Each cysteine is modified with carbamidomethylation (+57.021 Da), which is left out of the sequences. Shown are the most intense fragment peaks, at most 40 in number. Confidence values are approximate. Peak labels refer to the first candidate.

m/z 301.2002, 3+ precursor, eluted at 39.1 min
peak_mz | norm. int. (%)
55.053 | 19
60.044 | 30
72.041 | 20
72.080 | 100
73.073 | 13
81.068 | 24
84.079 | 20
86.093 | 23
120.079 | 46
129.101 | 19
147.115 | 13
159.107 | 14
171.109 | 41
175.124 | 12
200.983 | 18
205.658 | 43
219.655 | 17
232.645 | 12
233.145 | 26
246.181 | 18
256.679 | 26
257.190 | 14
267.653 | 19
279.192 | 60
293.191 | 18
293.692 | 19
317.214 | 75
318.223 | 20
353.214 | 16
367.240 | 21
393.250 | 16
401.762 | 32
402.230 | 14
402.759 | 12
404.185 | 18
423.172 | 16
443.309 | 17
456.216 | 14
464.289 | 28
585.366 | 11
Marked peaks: 147.115 [y1] | 246.181 [y2] | 317.214 [y3] | 464.289 [y4] | 232.645 [y4 2+] | 401.762 [y7 2+] | 219.655 [b4 2+] | 585.366 [b5] | 293.191 [b5 2+] | 129.101 [y1-H2O] | 393.250 [y7-NH3 2+] | 72.080 [imm V] | 84.079 [imm K-NH3] | 120.079 [imm F]
Best hit: VKPLFAVK (prob. 0.95)
Elemental formula: C45H76N10O9 | Monoisotopic mass: 900.5797 Da | Error: -1.0 ppm | Intensity explained: 43% | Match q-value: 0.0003 | Protein match: Phosphosulfolactate synthase (L484_014837, W9QER1) | Order not fixed by the main ion series: K2-L4

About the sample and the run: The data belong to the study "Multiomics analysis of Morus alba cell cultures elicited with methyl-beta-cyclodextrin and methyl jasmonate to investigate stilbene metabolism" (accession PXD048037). Species sampled: Morus alba. Recorded for this sample: material: suspension culture cells; extract: total protein, phenol extraction, tryptic digest. Protease for the digest: trypsin. Instrument: 6550 iFunnel Q-TOF LC/MS, CID.